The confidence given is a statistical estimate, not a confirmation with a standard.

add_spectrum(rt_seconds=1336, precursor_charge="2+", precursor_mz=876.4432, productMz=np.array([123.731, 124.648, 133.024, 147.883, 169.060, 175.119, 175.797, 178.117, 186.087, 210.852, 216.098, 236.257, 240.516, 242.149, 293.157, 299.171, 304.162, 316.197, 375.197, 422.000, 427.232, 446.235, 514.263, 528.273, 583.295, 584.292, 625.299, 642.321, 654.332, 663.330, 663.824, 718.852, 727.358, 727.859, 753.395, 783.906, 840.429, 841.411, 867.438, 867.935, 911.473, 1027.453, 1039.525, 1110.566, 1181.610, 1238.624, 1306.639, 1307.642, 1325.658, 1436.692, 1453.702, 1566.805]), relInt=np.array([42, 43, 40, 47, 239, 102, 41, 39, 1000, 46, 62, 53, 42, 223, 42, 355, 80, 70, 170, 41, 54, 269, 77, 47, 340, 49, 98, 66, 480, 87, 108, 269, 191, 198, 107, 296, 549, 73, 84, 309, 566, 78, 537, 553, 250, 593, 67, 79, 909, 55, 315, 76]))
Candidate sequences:
1) GQIQSGAAQASVAHAAER (0.99)
Modifications: none; Monoisotopic mass: 1750.8711 Da; Backbone bonds with an ion: 16 of 17; Protein match: Glutathione S-transferase, C-terminal domain (Pden_1834, A1B337); Location: 127-144; Species: Paracoccus denitrificans; Observed mass: 1750.872 Da
Fragment ions: 169.06 (b2-NH3) | 175.12 (y1) | 186.09 (b2) | 216.10 (int QS) | 242.15 (int QI) | 299.17 (b3) | 304.16 (y2) | 375.20 (y3) | 427.23 (b4) | 446.24 (y4) | 514.26 (b5) | 583.30 (y5) | 625.30 (b7-NH3) | 642.32 (b7) | 654.33 (y6) | 663.33 (y14²⁺) | 718.85 (y15-NH3²⁺) | 727.36 (y15²⁺) | 727.86 (y15²⁺ 13C) | 753.40 (y7) | 783.91 (y16²⁺) | 840.43 (y8) | 841.41 (b9) | 867.44 (precursor-H2O²⁺) | 867.94 (precursor-NH3²⁺) | 911.47 (y9) | 1039.53 (y10) | 1110.57 (y11) | 1181.61 (y12) | 1238.62 (y13) | 1306.64 (b14) | 1307.64 (y14-H2O) | 1325.66 (y14) | 1436.69 (y15-NH3) | 1453.70 (y15) | 1566.81 (y16)

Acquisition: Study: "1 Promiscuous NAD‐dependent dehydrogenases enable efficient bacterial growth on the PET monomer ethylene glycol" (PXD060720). The sample originates from Paracoccus denitrificans SD1. Conditions of this sample: material: cells. Protease for the digest: trypsin. MS/MS on Orbitrap Exploris 480, fragmentation by HCD.